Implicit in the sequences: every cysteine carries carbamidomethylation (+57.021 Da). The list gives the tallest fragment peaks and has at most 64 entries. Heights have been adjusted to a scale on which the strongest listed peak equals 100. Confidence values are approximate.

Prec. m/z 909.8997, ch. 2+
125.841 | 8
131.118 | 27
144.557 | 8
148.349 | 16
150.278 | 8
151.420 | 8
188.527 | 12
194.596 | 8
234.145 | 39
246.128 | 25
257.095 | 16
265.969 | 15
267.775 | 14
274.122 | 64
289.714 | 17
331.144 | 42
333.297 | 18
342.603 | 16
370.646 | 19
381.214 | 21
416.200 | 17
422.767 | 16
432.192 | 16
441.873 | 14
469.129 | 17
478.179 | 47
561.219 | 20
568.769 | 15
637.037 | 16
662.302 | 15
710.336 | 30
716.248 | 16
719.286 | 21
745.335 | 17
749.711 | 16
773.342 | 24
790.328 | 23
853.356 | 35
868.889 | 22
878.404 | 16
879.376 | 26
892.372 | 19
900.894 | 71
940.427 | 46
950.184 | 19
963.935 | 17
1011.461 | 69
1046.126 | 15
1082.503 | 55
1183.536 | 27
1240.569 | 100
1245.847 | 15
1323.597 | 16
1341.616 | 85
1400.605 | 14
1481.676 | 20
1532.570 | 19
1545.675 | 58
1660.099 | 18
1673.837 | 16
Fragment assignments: y2 (234.145); y3 (381.214); y6 (710.336); y8 (940.427); y9 (1011.461); y10 (1082.503); y12 (1240.569); y13 (1341.616); y15 (1545.675); y15++ (773.342); y16++ (853.356); b2 (274.122); b3 (331.144); b4 (478.179); b9 (879.376); y13-H2O (1323.597); y13-H2O++ (662.302); y15-CH4SO (1481.676); b5-H2O (561.219); b7-H2O (719.286); b8-H2O (790.328); a2 (246.128); parent-H2O++ (900.894)
Best hit: LCGM(ox)TGTAATEAEEFSK (firm)
Molecular formula: C74H119N19O30S2
Theoretical neutral mass: 1817.7812 Da
Intensity explained: 62%
Bonds covered: 11 of 16
Protein: Protein translocase subunit SecA (secA, Q3ZZG5)
Observed mass: 1817.785 Da
Residues whose order the peaks leave open: G6-T7, T10-E11, A12-E14, S16-K17

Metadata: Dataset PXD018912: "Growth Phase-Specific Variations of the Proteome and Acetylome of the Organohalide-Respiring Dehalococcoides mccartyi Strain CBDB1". Sample organism: Dehalococcoides mccartyi CBDB1. Conditions of this sample: strain: CBDB1; material: cells; medium: carbonate-buffered synthetic medium with acetate, hydrogen and 1,2,3-trichlorobenzene. Peptides were produced with trypsin as the protease.